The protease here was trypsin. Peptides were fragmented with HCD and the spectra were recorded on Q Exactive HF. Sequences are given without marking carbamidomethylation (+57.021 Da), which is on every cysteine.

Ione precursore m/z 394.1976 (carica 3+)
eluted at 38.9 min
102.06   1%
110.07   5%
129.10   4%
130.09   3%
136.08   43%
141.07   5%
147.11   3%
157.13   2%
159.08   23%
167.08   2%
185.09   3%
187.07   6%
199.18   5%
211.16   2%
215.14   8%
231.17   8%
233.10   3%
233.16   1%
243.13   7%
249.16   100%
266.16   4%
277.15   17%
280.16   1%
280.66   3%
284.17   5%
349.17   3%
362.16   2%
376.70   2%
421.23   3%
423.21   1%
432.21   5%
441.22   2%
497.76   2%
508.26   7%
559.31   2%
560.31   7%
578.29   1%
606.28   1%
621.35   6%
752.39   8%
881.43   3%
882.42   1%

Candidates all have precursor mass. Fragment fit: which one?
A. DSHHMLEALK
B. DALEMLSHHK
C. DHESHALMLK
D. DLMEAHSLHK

B: DALEMLSHHK. Matches among the b and y ions: 2 for A, 11 for B, 1 for C and 3 for D.

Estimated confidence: very high
Marked peaks:
- 102.06: immonium E
- 110.07: immonium H
- 129.10: y_1-H2O
- 130.09: y_1-NH3
- 147.11: y_1
- 159.08: a_2
- 187.07: b_2
- 266.16: y_2-H2O
- 284.17: y_2
- 362.16: int. SHH
- 376.70: y_6²⁺
- 421.23: y_3
- 432.21: y_7-H2O²⁺
- 441.22: y_7²⁺
- 497.76: y_8²⁺
- 508.26: y_4
- 621.35: y_5
- 752.39: y_6
- 881.43: y_7